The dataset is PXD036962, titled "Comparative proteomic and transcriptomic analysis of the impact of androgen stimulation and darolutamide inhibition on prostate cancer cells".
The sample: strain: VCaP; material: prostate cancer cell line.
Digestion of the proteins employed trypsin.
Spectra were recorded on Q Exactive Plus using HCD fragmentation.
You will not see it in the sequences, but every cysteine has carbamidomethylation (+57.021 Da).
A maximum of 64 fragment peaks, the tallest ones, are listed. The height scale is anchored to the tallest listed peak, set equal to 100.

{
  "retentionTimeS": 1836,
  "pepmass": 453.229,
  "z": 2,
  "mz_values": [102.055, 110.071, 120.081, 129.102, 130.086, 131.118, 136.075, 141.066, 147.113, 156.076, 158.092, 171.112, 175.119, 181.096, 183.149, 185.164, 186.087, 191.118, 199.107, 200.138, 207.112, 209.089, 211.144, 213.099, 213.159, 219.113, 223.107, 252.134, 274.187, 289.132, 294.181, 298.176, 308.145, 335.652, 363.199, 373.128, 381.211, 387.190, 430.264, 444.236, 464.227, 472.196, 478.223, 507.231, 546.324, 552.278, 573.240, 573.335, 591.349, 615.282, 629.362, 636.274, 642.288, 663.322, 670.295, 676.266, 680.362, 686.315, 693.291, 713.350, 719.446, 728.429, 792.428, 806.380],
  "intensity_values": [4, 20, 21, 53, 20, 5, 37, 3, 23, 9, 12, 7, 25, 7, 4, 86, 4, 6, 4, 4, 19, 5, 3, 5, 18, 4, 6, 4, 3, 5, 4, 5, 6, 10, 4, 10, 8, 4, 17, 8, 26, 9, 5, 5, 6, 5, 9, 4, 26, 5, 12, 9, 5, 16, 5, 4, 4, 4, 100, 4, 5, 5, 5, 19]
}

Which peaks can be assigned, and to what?
y1-NH3 = 158.09, y1 = 175.12, a2 = 185.16, b2 = 213.16, y2-NH3 = 289.13, y4 = 464.23, y6 = 636.27, y7-NH3 = 676.27, y7 = 693.29, y8 = 806.38

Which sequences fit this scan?
VLGGDSAMR (prob. 0.99)

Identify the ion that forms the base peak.
The signal at m/z 693.291 corresponds to y7, namely the last 7 residues (GGDSAMR), charge 1+.

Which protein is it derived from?
Phosphorylated adapter RNA export protein (PHAX, Q9H814), residues 34 to 42.

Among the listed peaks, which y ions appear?
y1, y4, y6, y7 and y8.

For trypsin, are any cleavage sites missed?
Missed cleavages: none.